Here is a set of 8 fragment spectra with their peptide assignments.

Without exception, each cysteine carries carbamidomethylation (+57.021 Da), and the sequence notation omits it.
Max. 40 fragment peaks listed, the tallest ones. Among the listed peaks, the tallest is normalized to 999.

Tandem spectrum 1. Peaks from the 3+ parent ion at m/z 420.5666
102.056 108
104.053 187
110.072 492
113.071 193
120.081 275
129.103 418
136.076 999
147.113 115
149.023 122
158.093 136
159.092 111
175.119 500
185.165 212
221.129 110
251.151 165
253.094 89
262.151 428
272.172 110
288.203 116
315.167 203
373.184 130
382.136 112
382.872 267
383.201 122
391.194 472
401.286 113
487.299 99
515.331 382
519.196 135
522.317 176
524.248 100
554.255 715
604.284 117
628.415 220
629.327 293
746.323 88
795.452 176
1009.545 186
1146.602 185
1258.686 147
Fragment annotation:
| m/z | ion |
|---|---|
| 175.119 | y1 +R |
| 288.203 | y2 +L |
| 401.286 | y3 +L |
| 515.331 | y4 +N |
| 628.415 | y5 +L |
| 1009.545 | y8 +DEH |
| 1146.602 | y9 +H |
| 382.872 | y9^3 |
| 251.151 | b2 +LH |
| 373.184 | b6^2 |
| 158.093 | y1-NH3 |
| 382.136 | internal-HDE |
| 519.196 | internal-HDEH |
| 102.056 | imm(E) |
| 110.072 | imm(H) |
Sequence: LHDEHLNLLR
Assignment confidence: confident, 99%

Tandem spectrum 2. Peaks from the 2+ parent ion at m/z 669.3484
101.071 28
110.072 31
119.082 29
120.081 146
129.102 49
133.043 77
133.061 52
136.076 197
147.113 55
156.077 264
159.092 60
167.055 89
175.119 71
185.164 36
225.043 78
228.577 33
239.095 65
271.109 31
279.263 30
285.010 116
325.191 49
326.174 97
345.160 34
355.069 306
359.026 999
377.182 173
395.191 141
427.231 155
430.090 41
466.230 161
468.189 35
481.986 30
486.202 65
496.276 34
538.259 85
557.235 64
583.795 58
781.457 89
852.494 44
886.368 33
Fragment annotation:
| m/z | ion |
|---|---|
| 156.077 | y1 +H |
| 427.231 | y4 +TGL |
| 781.457 | y7 +ILQ |
| 852.494 | y8 +A |
| 326.174 | b3 +[-17.0265]-QLT |
| 486.202 | b4 +C |
| 557.235 | b5 +A |
| 538.259 | y5-NH3 |
| 468.189 | b4-H2O |
| 345.160 | internal-CAI |
| 101.071 | imm(Q) |
| 110.072 | imm(H) |
| 133.043 | imm(C(cam)) |
Sequence: [-17.0265]-QLTCAILQTGLH
Assignment confidence: fairly confident, 90%

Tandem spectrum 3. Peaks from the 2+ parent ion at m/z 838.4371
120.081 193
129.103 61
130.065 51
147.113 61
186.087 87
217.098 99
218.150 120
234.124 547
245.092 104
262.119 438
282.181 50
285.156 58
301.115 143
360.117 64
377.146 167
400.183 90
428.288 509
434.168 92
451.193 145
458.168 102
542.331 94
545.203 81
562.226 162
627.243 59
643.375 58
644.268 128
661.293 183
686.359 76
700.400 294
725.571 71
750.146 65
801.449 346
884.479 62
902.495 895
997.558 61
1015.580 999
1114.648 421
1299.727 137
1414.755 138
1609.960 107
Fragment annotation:
| m/z | ion |
|---|---|
| 147.113 | y1 +K |
| 218.150 | y2 +A |
| 428.288 | y4 +PL |
| 542.331 | y5 +N |
| 643.375 | y6 +T |
| 700.400 | y7 +G |
| 801.449 | y8 +T |
| 902.495 | y9 +T |
| 1015.580 | y10 +I |
| 1114.648 | y11 +V |
| 1299.727 | y13 +GQ |
| 1414.755 | y14 +D |
| 262.119 | b2 +NF |
| 377.146 | b3 +D |
| 434.168 | b4 +G |
| 562.226 | b5 +Q |
| 661.293 | b6 +V |
| 129.103 | y1-H2O |
| 884.479 | y9-H2O |
| 245.092 | b2-NH3 |
| 360.117 | b3-NH3 |
| 545.203 | b5-NH3 |
| 644.268 | b6-NH3 |
| 234.124 | a2 |
| 186.087 | internal-GQ |
| 282.181 | internal-PLA |
| 285.156 | internal-GQV |
| 301.115 | internal-DGQ |
| 400.183 | internal-DGQV |
| 120.081 | imm(F) |
Sequence: NFDGQVITTGTNPLAK
Assignment confidence: confident, 99%

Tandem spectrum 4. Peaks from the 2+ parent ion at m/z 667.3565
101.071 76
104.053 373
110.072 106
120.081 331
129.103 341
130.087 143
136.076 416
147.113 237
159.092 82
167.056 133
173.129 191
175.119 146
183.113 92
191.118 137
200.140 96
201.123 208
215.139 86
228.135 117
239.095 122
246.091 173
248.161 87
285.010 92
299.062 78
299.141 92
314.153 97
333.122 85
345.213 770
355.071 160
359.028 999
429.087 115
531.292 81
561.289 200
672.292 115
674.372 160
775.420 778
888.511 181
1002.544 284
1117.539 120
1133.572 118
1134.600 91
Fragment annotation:
| m/z | ion |
|---|---|
| 147.113 | y1 +K |
| 248.161 | y2 +T |
| 345.213 | y3 +P |
| 561.289 | y5 +TD |
| 674.372 | y6 +I |
| 775.420 | y7 +T |
| 888.511 | y8 +I |
| 1002.544 | y9 +N |
| 201.123 | b2 +LS |
| 129.103 | y1-H2O |
| 130.087 | y1-NH3 |
| 183.113 | b2-H2O |
| 314.153 | b3-H2O |
| 173.129 | a2 |
| 200.140 | internal-NI-CO |
| 215.139 | internal-IT |
| 228.135 | internal-NI |
| 246.091 | internal-MN |
| 333.122 | internal-SMN |
| 104.053 | imm(M) |
Sequence: LSMNITITDPTK
Assignment confidence: confident, 99%

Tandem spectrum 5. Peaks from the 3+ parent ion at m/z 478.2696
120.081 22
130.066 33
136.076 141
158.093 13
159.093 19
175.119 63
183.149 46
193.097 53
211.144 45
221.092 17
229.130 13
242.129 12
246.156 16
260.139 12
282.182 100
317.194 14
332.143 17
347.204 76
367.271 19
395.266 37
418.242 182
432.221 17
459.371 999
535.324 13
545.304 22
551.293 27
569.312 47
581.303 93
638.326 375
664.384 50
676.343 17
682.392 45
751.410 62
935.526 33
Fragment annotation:
| m/z | ion |
|---|---|
| 175.119 | y1 +R |
| 246.156 | y2 +A |
| 347.204 | y3 +T |
| 418.242 | y4 +A |
| 581.303 | y5 +Y |
| 638.326 | y6 +G |
| 751.410 | y7 +L |
| 935.526 | y9 +AL |
| 569.312 | b5 |
| 682.392 | b6 +L |
| 158.093 | y1-NH3 |
| 229.130 | y2-NH3 |
| 551.293 | b5-H2O |
| 664.384 | b6-H2O |
| 260.139 | a2 |
| 183.149 | internal-PL-CO |
| 193.097 | internal-GY-CO |
| 211.144 | internal-PL |
| 221.092 | internal-GY |
| 282.182 | internal-PLA |
| 395.266 | internal-PLAL |
| 136.076 | imm(Y) |
| 159.093 | imm(W) |
Sequence: WTPLALLGYATAR
Assignment confidence: confident, 99%

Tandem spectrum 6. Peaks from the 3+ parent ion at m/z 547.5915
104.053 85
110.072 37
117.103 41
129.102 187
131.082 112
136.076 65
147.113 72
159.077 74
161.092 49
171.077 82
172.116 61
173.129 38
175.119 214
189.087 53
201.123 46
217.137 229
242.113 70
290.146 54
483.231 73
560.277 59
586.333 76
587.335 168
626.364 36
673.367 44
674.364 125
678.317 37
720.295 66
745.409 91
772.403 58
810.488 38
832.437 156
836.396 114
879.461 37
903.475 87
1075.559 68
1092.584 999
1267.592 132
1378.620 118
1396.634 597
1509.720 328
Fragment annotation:
| m/z | ion |
|---|---|
| 175.119 | y1 +R |
| 1267.592 | y9 |
| 1396.634 | y10 +E |
| 1509.720 | y11 +I |
| 1378.620 | y10-H2O |
| 217.137 | a2 |
| 104.053 | imm(M) |
| 136.076 | imm(Y) |
Sequence: MIEEREEEEYKR
Assignment confidence: fairly confident, 90%

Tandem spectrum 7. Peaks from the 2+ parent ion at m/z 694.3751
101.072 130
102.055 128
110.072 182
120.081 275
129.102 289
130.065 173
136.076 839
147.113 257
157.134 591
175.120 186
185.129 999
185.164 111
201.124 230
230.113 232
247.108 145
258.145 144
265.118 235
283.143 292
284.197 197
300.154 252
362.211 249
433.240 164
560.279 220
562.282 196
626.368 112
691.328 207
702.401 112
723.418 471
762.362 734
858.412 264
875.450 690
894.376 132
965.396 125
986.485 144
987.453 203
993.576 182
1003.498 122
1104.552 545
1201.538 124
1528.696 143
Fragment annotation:
| m/z | ion |
|---|---|
| 147.113 | y1 +K |
| 433.240 | y4 +NAT |
| 562.282 | y5 +E |
| 691.328 | y6 +E |
| 762.362 | y7 +A |
| 875.450 | y8 +L |
| 1003.498 | y9 +Q |
| 1104.552 | y10 +T |
| 185.129 | b2 +AL |
| 284.197 | b3 +V |
| 129.102 | y1-H2O |
| 858.412 | y8-NH3 |
| 986.485 | y9-NH3 |
| 157.134 | a2 |
| 201.124 | internal-VT |
| 230.113 | internal-TQ |
| 101.072 | imm(Q) |
| 102.055 | imm(E) |
Sequence: ALVTQLAEENATK
Assignment confidence: confident, 99%

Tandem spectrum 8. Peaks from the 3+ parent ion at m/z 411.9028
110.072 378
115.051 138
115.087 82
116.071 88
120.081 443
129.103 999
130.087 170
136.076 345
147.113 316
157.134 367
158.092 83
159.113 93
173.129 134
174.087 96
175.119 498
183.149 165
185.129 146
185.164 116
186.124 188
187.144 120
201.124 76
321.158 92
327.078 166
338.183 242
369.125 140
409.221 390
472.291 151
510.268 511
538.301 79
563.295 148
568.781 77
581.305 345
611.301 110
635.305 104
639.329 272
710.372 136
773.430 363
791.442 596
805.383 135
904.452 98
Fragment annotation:
| m/z | ion |
|---|---|
| 175.119 | y1 +R |
| 338.183 | y2 +Y |
| 409.221 | y3 +A |
| 510.268 | y4 +T |
| 581.305 | y5 +A |
| 791.442 | y7 +PI |
| 158.092 | y1-NH3 |
| 321.158 | y2-NH3 |
| 563.295 | y5-H2O |
| 773.430 | y7-H2O |
| 174.087 | a2 |
| 157.134 | internal-IA-CO |
| 173.129 | internal-SL-CO |
| 185.129 | internal-IA |
| 201.124 | internal-SL |
| 136.076 | imm(Y) |
Sequence: NSLKPIATAYR
Assignment confidence: confident, 99%

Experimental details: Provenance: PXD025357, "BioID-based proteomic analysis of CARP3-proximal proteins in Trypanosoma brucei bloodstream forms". The material is from Trypanosoma brucei. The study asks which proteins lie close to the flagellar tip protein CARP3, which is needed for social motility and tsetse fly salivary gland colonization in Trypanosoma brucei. The enzyme used for digestion was trypsin. Source instrument: Q Exactive. Charge deconvolution was applied to those fragments whose charge was readable.